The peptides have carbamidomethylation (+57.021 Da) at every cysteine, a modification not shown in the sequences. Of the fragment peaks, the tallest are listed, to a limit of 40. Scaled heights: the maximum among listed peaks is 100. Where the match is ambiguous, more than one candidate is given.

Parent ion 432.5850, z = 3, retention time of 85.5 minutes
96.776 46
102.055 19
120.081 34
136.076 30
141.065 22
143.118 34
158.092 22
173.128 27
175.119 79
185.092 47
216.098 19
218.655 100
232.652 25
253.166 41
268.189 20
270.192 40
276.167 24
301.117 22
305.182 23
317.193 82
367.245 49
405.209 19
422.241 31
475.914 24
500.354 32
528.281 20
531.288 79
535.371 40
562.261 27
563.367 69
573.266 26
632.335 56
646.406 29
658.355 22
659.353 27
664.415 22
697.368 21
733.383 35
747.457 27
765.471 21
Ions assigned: y1 +R (175.12), y3 +AA (317.19), y5 +VD (531.29), y6 +T (632.34), y7 +T (733.38), b2 +LR (270.19), b3 +P (367.25), b4 2+ +P (232.65), b5 +V (563.37), b6 +T (664.42), y1-NH3 (158.09), b2-NH3 (253.17), b6-H2O (646.41), b7-H2O (747.46), a5 (535.37)
Match: LRPPVTTVDAAR (99%)
Elemental formula: C56H98N18O17
Calculated mass: 1294.7357 Da
Matched intensity: 49%
Bonds covered: 8 of 11
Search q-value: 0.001
Neutral mass: 1294.733 Da

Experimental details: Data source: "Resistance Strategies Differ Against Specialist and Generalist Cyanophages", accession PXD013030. The sample: organism: Synechococcus; treatment: cyanophage infection. The peptides result from digestion with trypsin. Tandem mass spectra were obtained on Q Exactive by means of HCD fragmentation.